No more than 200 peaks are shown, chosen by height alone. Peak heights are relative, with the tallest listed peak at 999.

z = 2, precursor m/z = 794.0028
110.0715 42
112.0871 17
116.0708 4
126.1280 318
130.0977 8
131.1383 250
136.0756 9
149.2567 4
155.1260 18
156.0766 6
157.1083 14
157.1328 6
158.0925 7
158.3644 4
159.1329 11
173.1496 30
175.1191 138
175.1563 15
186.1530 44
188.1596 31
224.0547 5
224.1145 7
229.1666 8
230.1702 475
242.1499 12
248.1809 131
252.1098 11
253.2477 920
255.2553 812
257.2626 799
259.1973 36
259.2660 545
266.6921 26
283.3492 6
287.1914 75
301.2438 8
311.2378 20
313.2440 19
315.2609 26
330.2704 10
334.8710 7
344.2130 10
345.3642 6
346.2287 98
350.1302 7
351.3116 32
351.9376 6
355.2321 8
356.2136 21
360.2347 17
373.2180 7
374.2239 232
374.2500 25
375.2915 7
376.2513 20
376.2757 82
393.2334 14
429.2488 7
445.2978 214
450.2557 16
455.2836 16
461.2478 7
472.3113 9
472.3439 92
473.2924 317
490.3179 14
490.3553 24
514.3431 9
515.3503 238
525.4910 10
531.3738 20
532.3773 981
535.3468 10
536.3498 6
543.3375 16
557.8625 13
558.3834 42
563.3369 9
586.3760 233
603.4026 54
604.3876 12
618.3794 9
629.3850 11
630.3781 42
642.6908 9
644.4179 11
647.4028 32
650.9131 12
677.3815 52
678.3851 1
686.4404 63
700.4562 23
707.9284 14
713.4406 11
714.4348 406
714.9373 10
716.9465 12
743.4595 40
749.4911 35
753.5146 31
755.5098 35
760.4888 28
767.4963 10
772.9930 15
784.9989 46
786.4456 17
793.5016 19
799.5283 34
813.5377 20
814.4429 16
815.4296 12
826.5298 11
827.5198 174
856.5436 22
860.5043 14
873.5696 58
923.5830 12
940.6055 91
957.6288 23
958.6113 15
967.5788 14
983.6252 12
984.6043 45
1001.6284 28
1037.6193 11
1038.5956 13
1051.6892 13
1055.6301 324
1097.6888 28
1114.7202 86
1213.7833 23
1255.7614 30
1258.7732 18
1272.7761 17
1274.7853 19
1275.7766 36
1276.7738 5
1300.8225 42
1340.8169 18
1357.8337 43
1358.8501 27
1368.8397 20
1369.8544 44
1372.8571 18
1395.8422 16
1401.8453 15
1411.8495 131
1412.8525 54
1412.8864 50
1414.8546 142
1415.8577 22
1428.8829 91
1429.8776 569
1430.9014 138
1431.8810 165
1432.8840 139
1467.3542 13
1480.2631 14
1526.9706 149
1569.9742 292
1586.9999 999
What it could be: {"[TMT6plex]-GSVLQILDK[TMT6plex]R": "almost certain"}
Elemental formula: C65[13C]8H129N17[15N]2O19
Theoretical neutral mass: 1585.9921 Da
Explained intensity: 49%
Taxon: Pisum sativum
Precursor neutral mass: 1585.991 Da
Peaks accounted for:
| m/z | ion |
|---|---|
| 112.0871 | immonium R-NH3 |
| 126.1280 | reporter ion |
| 131.1383 | reporter ion |
| 157.1083 | y1-H2O |
| 158.0925 | y1-NH3 |
| 175.1191 | y1 |
| 230.1702 | whole tag |
| 259.1973 | a1 |
| 287.1914 | b1 |
| 346.2287 | a2 |
| 355.2321 | int LQI |
| 356.2136 | b2-H2O |
| 374.2239 | b2 |
| 445.2978 | a3 |
| 455.2836 | b3-H2O |
| 473.2924 | b3 |
| 515.3503 | y2-NH3 |
| 532.3773 | y2 |
| 557.8625 | y7++ |
| 558.3834 | a4 |
| 586.3760 | b4 |
| 630.3781 | y3-NH3 |
| 647.4028 | y3 |
| 650.9131 | y9++ |
| 686.4404 | a5 |
| 714.4348 | b5 |
| 743.4595 | y4-NH3 |
| 760.4888 | y4 |
| 784.9989 | parent-H2O++ |
| 799.5283 | a6 |
| 827.5198 | b6 |
| 856.5436 | y5-NH3 |
| 873.5696 | y5 |
| 923.5830 | b7-NH3 |
| 940.6055 | b7 |
| 983.6252 | y6-H2O |
| 984.6043 | y6-NH3 |
| 1001.6284 | y6 |
| 1037.6193 | b8-H2O |
| 1038.5956 | b8-NH3 |
| 1055.6301 | b8 |
| 1097.6888 | y7-NH3 |
| 1114.7202 | y7 |
| 1213.7833 | y8 |
| 1300.8225 | y9 |
| 1412.8864 | b9 |
| 1586.9999 | parent |

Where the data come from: Organism: Lathyrus oleraceus subsp. oleraceus. Recorded for this sample: material: seed protein isolate. Protease used: trypsin. Recorded on Q Exactive.